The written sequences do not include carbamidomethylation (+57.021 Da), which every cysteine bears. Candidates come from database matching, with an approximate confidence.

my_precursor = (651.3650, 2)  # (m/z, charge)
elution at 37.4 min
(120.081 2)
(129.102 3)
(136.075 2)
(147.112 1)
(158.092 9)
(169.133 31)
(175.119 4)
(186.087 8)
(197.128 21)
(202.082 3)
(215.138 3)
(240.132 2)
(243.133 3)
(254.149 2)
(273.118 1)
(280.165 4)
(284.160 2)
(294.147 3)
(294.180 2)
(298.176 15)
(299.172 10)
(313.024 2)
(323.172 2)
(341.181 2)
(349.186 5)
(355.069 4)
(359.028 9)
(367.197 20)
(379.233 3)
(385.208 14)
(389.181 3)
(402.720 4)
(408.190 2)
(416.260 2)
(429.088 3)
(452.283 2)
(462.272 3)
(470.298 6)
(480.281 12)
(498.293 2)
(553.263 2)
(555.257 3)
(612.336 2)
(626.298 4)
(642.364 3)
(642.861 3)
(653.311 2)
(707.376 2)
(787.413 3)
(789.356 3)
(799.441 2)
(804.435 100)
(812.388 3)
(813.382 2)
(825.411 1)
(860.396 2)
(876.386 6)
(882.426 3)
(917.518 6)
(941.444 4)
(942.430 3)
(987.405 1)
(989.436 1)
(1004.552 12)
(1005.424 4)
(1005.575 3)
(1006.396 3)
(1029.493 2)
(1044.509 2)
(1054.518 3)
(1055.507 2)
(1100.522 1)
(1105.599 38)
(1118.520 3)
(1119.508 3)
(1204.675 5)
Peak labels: 175.119 [y1 +R], 416.260 [y3 +LQ], 707.376 [y5 +YQ], 804.435 [y6 +P], 402.720 [y6 2+], 917.518 [y7 +I], 1004.552 [y8 +S], 1105.599 [y9 +T], 1204.675 [y10 +V], 197.128 [b2 +PV], 298.176 [b3 +T], 385.208 [b4 +S], 498.293 [b5 +I], 158.092 [y1-NH3], 787.413 [y6-NH3], 280.165 [b3-H2O], 367.197 [b4-H2O], 480.281 [b5-H2O], 169.133 [a2], 470.298 [a5], 642.364 [precursor-H2O 2+], 389.181 [internal-PYQ], 136.075 [imm. Y], 642.861 [precursor-H2O 2+ M+1]
Best candidate: PVTSIPYQLQR - firm
Modifications: none; Molecular formula: C59H96N16O17; Monoisotopic mass: 1300.7139 Da; Mass error: +1.2 ppm; Bond coverage: 8 of 10; Protein: Ubiquitin carboxyl-terminal hydrolase 47 (USP47, Q96K76); Protein positions: 228-238; Species: Homo sapiens; Order taken from the database: Y7-Q8, L9-Q10

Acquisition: Taxon: Homo sapiens. Precursors were fragmented using HCD.